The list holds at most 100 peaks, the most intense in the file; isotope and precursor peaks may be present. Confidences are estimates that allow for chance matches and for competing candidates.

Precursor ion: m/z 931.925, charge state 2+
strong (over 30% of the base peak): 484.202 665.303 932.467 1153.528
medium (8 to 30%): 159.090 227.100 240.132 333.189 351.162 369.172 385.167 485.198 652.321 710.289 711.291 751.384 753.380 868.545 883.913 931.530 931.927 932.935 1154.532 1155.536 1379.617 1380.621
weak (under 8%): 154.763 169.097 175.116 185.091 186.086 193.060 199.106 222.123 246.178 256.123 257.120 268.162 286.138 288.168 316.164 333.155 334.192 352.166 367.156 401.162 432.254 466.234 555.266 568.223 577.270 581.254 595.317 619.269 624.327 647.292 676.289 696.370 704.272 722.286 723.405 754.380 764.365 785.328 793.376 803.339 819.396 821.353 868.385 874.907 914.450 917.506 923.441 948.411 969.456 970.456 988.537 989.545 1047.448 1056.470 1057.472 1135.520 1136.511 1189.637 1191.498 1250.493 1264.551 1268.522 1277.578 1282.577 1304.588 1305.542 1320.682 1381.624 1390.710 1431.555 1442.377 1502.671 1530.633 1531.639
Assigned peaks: y2 = 333.189, y3 = 432.254, y4 = 595.317, y5 = 696.370, y6 = 753.380, y8 = 969.456, y10 = 1153.528, y10++ = 577.270, y11 = 1282.577, y12 = 1379.617, b2 = 240.132, b3 = 369.172, b4 = 484.202, b5 = 581.254, b6 = 710.289, b12 = 1268.522, b13 = 1431.555, b14 = 1530.633, y2-NH3 = 316.164, y10-H2O = 1135.520, y11-H2O = 1264.551, y14-H2O++ = 803.339, b2-H2O = 222.123, b3-H2O = 351.162, b12-H2O = 1250.493, internal-PST = 286.138, internal-PSTD = 401.162, immonium W = 159.090, y2 isotope = 334.192, b3-H2O isotope = 352.166, b6 isotope = 711.291, y6 isotope = 754.380, y8 isotope = 970.456, y10 isotope = 1154.532, y10 2nd isotope = 1155.536, y12 isotope = 1380.621, y12 2nd isotope = 1381.624, b14 isotope = 1531.639
ID: (pyro)-EKEDPEPSTDGTYVWK
ID confidence: moderate, 75%
Alternative assignments: something else (very weak, 25%)

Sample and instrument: Sample from Homo sapiens. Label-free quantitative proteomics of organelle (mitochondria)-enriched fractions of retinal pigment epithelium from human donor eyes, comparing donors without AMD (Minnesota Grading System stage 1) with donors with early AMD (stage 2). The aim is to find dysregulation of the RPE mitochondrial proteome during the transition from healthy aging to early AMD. Experimental condition: material: retinal pigment epithelium, organelle-enriched fraction; clinical group: no AMD (Minnesota Grading System stage 1). Peptides were generated by digestion with trypsin. Recorded on Orbitrap Fusion Lumos.